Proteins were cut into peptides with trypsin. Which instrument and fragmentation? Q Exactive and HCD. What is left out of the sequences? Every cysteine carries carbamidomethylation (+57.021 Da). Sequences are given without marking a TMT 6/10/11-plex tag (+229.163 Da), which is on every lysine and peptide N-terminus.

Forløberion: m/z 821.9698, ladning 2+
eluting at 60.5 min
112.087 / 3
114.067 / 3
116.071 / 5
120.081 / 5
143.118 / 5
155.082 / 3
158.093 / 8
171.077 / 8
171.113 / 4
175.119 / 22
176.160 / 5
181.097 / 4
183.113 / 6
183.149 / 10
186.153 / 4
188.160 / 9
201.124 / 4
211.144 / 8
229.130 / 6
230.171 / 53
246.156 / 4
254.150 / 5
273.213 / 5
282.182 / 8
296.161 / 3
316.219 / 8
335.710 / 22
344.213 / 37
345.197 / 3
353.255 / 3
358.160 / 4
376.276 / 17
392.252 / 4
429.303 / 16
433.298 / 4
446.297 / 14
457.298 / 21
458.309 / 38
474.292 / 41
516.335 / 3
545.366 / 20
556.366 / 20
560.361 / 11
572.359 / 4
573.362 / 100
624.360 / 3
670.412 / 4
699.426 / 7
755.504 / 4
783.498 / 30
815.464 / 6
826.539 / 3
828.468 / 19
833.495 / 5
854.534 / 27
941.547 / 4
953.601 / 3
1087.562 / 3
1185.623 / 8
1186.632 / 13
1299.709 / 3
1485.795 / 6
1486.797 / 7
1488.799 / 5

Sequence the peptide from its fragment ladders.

Precursor record: m/z 821.9698 | charge 2+ | neutral mass 1641.925 Da.

y-ion ladder, read starting at the C-terminus, from H2O plus a proton (19.018):
y1 175.119: +156.101 = R
y2 246.156: +71.037 = A
y4 458.309: +212.153 = tentatively L/I + V, order unknown
y? 815.464: +357.155 = a gap, left open
y? 1087.562: +272.098 = a gap, left open
y? 1186.632: +99.070 = V
y? 1299.709: +113.077 = L/I
From: last y ion; to: whole peptide (MH+); difference: 343.22 = N with the terminal +229.16

b series, N-terminal residue first, counted from a proton (1.007):
b1 344.213: +343.206 = N with the terminal +229.16
b2 457.298: +113.085 = L/I
b3 556.366: +99.068 = V
b4 699.426: +143.060 = E(+14.02)
b5 828.468: +129.042 = E
b6 941.547: +113.079 = L/I
b8 1185.623: +244.076 = tentatively D + E, or M(+15.99) + P, order unknown

Reading, N- to C-terminus: NLVE[Methyl]EL(244.076 Da)(212.153 Da)AR (unresolved stretches are given as masses). Leu and Ile weigh the same, so both are written L.

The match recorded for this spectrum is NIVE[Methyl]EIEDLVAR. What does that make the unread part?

Gap 244.076 -> ED (244.070)
Gap 212.153 -> LV (212.152)
Peptide mass: 1641.914 Da (calculated).

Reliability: high
Ions assigned: imm R-NH3 = 112.087; y1-NH3 = 158.093; y1 = 175.119; y2-NH3 = 229.130; cleaved tag = 230.171; y2 = 246.156; a1 = 316.219; b1 = 344.213; int(IED) = 358.160; a2 = 429.303; b2 = 457.298; y4 = 458.309; b3 = 556.366; b4 = 699.426; y7 = 815.464; b5 = 828.468; b6 = 941.547; y9 = 1087.562; b8 = 1185.623; y10 = 1186.632; y11 = 1299.709